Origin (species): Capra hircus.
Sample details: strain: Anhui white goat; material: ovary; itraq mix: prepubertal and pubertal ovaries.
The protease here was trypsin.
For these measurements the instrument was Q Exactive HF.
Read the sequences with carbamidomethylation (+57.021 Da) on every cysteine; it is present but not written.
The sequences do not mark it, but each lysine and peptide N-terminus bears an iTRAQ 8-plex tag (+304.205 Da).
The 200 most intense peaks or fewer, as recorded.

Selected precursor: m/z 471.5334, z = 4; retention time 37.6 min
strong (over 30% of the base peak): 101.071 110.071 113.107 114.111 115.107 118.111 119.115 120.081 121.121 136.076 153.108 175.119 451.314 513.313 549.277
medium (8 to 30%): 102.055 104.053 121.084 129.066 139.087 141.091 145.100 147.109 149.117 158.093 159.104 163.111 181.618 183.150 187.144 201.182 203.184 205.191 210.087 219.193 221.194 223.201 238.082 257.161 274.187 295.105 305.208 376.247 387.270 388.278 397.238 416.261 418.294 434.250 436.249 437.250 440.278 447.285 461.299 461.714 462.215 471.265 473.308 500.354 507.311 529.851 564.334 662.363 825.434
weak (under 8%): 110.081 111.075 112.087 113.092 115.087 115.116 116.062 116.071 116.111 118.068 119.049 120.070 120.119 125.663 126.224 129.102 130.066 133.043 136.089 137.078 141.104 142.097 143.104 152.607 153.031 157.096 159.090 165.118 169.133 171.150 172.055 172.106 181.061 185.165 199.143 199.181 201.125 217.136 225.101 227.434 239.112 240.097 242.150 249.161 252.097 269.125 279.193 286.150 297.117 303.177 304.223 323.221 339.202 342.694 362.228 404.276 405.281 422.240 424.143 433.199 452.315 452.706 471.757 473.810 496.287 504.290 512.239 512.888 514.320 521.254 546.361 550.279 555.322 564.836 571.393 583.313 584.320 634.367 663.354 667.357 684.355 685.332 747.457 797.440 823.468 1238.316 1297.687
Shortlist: {"EDLYLKPIQR": "99%"}
Modifications: only the fixed ones; Theoretical neutral mass: 1882.1138 Da; Mass error: -4.9 ppm; Matched intensity: 46%; Bond coverage: 9 of 9; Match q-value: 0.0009; Source protein: Elongation factor 2 (EEF2, A0A452EIR1); Protein positions: 440-449; Protein's organism: Capra hircus; Observed mass: 1882.104 Da; Residues whose order the peaks leave open: none
What each peak is:
y1 175.119
y2 303.177
y3 416.261
y4 513.313
y4^2 257.161
y5^2 473.308
y6^2 529.851
b1 434.250
b2 549.277
b3 662.363
b4 825.434
y1-NH3 158.093
y2-NH3 286.150
y4-NH3 496.287
a3 634.367
int PIQ 339.202
immonium Q 101.071
immonium E 102.055
immonium R-NH3 112.087
immonium Y 136.076
reporter 113.107
reporter 114.111
reporter 115.107
reporter 115.116
reporter 116.111
reporter 118.111
reporter 119.115
reporter 120.119
reporter 121.121
immonium Y+i 137.078
y5^2+i 473.810
y4+i 514.320
b2+i 550.279